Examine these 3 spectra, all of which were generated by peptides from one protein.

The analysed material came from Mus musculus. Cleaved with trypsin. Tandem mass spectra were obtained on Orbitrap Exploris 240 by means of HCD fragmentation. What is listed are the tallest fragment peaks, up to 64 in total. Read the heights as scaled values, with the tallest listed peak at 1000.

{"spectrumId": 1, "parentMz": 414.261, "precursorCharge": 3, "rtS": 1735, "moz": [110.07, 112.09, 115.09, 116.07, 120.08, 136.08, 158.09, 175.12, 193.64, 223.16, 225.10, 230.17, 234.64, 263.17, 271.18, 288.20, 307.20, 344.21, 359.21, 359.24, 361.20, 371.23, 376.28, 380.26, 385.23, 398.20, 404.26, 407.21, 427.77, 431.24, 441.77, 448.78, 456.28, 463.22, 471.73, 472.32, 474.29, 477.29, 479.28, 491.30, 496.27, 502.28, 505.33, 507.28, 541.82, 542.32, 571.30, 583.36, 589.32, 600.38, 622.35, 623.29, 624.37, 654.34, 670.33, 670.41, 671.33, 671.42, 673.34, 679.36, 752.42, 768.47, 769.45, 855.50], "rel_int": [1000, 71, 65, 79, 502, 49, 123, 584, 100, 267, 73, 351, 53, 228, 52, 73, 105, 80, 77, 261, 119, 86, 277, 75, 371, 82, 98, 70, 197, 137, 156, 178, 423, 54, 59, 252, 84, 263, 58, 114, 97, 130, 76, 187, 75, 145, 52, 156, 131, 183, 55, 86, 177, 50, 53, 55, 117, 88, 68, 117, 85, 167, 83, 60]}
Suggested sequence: [TMT6plex]-RSPAQIALR
Reliability: high, 99%
Close rivals: -
Peak identities: y1 = 175.12, b2-NH3 = 456.28, b5^2 = 385.23, cleaved tag = 230.17, b7^2 = 477.29, y3 = 359.24, y4 = 472.32, y5 = 600.38, b4-NH3 = 624.37, y7 = 768.47, b6^2 = 441.77, y5-NH3 = 583.36, y1-NH3 = 158.09, b1^2 = 193.64, y6 = 671.42, b5-NH3 = 752.42, b5 = 769.45, y2 = 288.20, imm. R-NH3 = 112.09, y8 = 855.50, y2-NH3 = 271.18

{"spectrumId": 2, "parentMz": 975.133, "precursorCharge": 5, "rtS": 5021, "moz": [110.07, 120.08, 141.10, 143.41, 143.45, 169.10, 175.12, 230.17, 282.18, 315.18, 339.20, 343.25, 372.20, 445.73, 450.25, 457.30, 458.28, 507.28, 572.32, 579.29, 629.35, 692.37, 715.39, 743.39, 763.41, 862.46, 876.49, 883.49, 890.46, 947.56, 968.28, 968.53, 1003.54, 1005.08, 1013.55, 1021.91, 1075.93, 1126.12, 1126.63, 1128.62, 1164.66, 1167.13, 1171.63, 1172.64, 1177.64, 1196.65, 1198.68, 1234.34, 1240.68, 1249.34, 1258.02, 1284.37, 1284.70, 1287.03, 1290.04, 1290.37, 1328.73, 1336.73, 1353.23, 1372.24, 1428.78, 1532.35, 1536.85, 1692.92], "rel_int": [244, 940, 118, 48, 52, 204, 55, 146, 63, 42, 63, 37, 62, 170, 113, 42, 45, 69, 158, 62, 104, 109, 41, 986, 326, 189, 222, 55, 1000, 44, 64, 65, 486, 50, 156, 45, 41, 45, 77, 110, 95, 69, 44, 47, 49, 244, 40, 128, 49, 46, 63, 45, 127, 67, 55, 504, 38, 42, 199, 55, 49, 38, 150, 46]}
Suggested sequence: [TMT6plex]-LNDGNFIPALGFGTYK[TMT6plex]PEEVNENK[TMT6plex]PLEAIHLALEAGFR
Reliability: high, 99%
Close rivals: -
Peak identities: b6 = 890.46, b5 = 743.39, imm. F = 120.08, y31^3 = 1290.37, b7 = 1003.54, y7 = 763.41, imm. H = 110.07, y28^3 = 1196.65, y8 = 876.49, int PA = 169.10, y22^2 = 1353.23, a6 = 862.46, b3 = 572.32, y9 = 1013.55, y14 = 1536.85, cleaved tag = 230.17, y29^3 = 1234.34, int PA-CO = 141.10, y4 = 450.25, y26^3 = 1128.62, y6 = 692.37, b4 = 629.35, y10 = 1126.63, y9^2 = 507.28, b29^3 = 1287.03, y30^3 = 1258.02, int PALG = 339.20, int IPA = 282.18, y5 = 579.29, y1 = 175.12, y27^3 = 1177.64, b9+i = 1172.64, b28^3 = 1249.34, y18^2 = 1126.12, y15^2 = 947.56, b9 = 1171.63, b2 = 457.30, y24^3 = 1075.93, a5 = 715.39, b1 = 343.25

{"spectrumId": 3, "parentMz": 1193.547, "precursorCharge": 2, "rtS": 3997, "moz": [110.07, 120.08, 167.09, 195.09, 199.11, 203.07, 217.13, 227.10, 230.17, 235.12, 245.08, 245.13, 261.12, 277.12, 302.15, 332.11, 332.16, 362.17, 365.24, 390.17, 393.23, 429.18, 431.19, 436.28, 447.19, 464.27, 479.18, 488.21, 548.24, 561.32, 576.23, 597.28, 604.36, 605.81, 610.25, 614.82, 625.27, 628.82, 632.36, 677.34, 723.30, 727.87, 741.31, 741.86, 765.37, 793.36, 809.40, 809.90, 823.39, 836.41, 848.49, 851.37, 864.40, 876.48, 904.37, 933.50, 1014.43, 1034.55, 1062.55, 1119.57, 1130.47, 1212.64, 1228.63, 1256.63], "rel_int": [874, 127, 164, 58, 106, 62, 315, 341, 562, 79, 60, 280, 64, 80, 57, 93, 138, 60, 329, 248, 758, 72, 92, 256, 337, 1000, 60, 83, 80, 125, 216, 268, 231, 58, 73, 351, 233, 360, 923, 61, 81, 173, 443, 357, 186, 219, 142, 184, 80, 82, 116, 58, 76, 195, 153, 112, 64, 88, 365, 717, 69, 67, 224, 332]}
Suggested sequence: [TMT6plex]-YAPAPFGEGHPEYPFSDEF
Reliability: high, 99%
Close rivals: -
Peak identities: b2 = 464.27, b4 = 632.36, imm. H = 110.07, b1 = 393.23, b9 = 1119.57, cleaved tag = 230.17, y6 = 741.31, b8 = 1062.55, b10^2 = 628.82, b12^2 = 741.86, int PE = 227.10, int PFSD = 447.19, b10 = 1256.63, a1 = 365.24, int PF-CO = 217.13, int PF = 245.13, a2 = 436.28, int PEY = 390.17, int PFGEGH = 625.27, a4 = 604.36, a10 = 1228.63, int PFSDE = 576.23, b6 = 876.48, int GH-CO = 167.09, y7 = 904.37, int PFS = 332.16, imm. F = 120.08, b3 = 561.32, a6 = 848.49, b7 = 933.50, int PE-CO = 199.11, int SDE = 332.11, int PFGE = 431.19, a8 = 1034.55, int PFGEG = 488.21, y6-H2O = 723.30, y2-H2O = 277.12, b13^2 = 823.39, int HP = 235.12, y9 = 1130.47, int YP = 261.12, int SD = 203.07, b11^2 = 677.34, int DE = 245.08, y4-H2O = 479.18, int GH = 195.09, int PFG = 302.15

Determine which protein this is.
Aldo-keto reductase family 1, member C19 (Akr1c19, G3X9Y6).

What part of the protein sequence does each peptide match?
LNDGNFIPALGFGTYKPEEVNENKPLEAIHLALEAGFR (10-47), RSPAQIALR (250-258), YAPAPFGEGHPEYPFSDEF (305-323).

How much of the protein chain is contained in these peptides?
Residue count: 66 covered of 323 total (20%).